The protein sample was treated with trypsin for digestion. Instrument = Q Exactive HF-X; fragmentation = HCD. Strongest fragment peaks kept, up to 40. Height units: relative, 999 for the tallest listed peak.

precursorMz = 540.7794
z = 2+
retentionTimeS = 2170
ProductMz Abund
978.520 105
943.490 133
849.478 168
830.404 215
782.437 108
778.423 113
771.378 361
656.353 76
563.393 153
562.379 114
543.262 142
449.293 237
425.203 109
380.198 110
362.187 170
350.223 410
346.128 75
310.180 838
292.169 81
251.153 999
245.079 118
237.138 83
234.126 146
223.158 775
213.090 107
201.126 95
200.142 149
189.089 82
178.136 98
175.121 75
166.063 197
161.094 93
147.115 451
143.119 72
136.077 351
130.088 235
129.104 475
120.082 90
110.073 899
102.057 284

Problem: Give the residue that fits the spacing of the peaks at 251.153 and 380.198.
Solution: A difference of 129.045 is observed; it matches glutamate (E), residue mass 129.043.

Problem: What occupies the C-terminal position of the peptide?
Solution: Lysine, written K.

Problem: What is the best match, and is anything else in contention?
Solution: HIEYIDYK
Estimated confidence: 99%

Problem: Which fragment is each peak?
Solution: b2 at 251.153, imm. H at 110.073, y2 at 310.180, a2 at 223.158, y1-H2O at 129.104, y1 at 147.115, b6 at 771.378, imm. Y at 136.077, imm. E at 102.057, y1-NH3 at 130.088, y6 at 830.404, b3-H2O at 362.187, b4 at 543.262, y7 at 943.490, b3 at 380.198, y2-H2O at 292.169, b5 at 656.353

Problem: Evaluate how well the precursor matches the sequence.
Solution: The theoretical value, m/z 540.7717, yields a relative error of +14.3 ppm.

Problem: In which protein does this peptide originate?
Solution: Small ribosomal subunit protein bS18 (rpsR, A0AB35G135, Leuconostoc gelidum), residues 37 to 44 (shared; other genes: 1).